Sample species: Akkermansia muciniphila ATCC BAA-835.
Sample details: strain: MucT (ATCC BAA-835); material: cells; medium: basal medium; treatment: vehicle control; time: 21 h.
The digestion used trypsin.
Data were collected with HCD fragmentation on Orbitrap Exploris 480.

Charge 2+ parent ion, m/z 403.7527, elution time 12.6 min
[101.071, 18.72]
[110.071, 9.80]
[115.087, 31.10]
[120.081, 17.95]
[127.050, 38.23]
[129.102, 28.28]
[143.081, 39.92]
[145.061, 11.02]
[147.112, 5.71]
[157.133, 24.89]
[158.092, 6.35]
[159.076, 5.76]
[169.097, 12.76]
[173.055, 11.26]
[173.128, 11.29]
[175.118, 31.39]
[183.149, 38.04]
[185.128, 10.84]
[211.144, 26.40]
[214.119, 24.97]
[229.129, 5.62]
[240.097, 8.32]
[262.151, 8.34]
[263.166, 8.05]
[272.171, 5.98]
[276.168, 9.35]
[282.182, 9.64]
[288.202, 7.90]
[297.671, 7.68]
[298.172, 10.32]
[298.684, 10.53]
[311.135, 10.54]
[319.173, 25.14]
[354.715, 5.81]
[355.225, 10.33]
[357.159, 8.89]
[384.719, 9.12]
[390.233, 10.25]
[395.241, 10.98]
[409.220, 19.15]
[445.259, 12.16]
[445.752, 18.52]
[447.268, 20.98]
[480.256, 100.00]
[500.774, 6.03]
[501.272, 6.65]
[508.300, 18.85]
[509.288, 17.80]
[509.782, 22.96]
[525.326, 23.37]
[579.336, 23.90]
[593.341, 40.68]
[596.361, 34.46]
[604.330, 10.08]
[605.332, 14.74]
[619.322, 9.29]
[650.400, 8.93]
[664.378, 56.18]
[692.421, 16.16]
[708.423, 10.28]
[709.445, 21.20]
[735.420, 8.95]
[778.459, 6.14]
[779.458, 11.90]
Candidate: PLAPRPR, 95%
Modified residues: none
Formula: C36H63N13O8
Precursor mass error: -1.7 ppm
Explained intensity: 26%
Bond coverage: 5 of 6
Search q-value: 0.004
Protein: Cell divisionFtsK/SpoIIIE (Amuc_2076, B2UPB4)
Protein positions: 266-272
Neutral mass: 805.491 Da
Termini: one end was not made by the enzyme
Residues whose order the peaks leave open: P4-R5
Peak identities: 158.092: y1-NH3 | 175.118: y1 | 183.149: a2 | 211.144: b2 | 263.166: y4 2+ | 272.171: y2 | 282.182: b3 | 298.684: y5 2+ | 355.225: y6 2+ | 395.241: precursor-NH3 2+ | 508.300: y4-NH3 | 525.326: y4 | 579.336: y5-NH3 | 596.361: y5 | 692.421: y6-NH3 | 709.445: y6